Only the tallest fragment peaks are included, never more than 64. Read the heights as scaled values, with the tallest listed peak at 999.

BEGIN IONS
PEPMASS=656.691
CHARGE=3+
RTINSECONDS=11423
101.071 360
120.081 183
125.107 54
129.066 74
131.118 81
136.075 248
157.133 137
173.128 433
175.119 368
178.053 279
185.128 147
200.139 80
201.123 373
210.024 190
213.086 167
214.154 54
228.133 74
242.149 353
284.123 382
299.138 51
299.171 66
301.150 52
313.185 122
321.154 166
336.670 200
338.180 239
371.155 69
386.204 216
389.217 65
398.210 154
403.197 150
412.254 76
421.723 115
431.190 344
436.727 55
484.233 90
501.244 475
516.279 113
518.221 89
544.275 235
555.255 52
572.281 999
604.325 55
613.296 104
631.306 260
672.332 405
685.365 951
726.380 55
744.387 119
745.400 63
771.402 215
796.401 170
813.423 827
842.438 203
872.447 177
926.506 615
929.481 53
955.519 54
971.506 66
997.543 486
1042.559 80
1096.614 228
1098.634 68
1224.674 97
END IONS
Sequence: LSPDAFIQVALQLAYYR
Confidence: 99%
Competing matches: none close
Modified residues: none | Chemical formula: C93H142N22O25 | Matched intensity: 81% | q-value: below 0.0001 | Protein match: Carnitine O-acetyltransferase (Crat, P47934) | Protein positions: 427-443 | Neutral mass: 1967.051 Da | Order not shown by the fragments: L1-S2, P3-A5
Annotated peaks: 175.119 -> y1 +R, 338.180 -> y2 +Y, 501.244 -> y3 +Y, 572.281 -> y4 +A, 685.365 -> y5 +L, 813.423 -> y6 +Q, 926.506 -> y7 +L, 997.543 -> y8 +A, 1096.614 -> y9 +V, 1224.674 -> y10 +Q, 201.123 -> b2 +LS, 484.233 -> b5 +PDA, 631.306 -> b6 +F, 744.387 -> b7 +I, 872.447 -> b8 +Q, 1042.559 -> b10 +VA, 321.154 -> y2-NH3, 555.255 -> y4-NH3, 796.401 -> y6-NH3, 604.325 -> y10-NH3++, 613.296 -> b6-H2O, 726.380 -> b7-H2O, 173.128 -> a2, 157.133 -> int AL-CO, 185.128 -> int AL, 200.139 -> int QV-CO, 213.086 -> int PD, 214.154 -> int IQ-CO, 228.133 -> int QV, 242.149 -> int IQ, 284.123 -> int PDA, 299.171 -> int QVA, 313.185 -> int ALQ, 371.155 -> int SPDA, 389.217 -> int FIQ, 412.254 -> int IQVA, 431.190 -> int PDAF, 544.275 -> int PDAFI, 672.332 -> int PDAFIQ, 101.071 -> imm Q, 120.081 -> imm F, 136.075 -> imm Y

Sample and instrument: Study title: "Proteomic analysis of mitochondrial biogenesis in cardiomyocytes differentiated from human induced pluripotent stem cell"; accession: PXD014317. The study's record names Homo sapiens and Mus musculus. Conditions of this sample: material: heart; time: adult (90 days); extract: mitochondria-enriched protein extract. The proteins underwent trypsin digestion. Spectra from Q Exactive.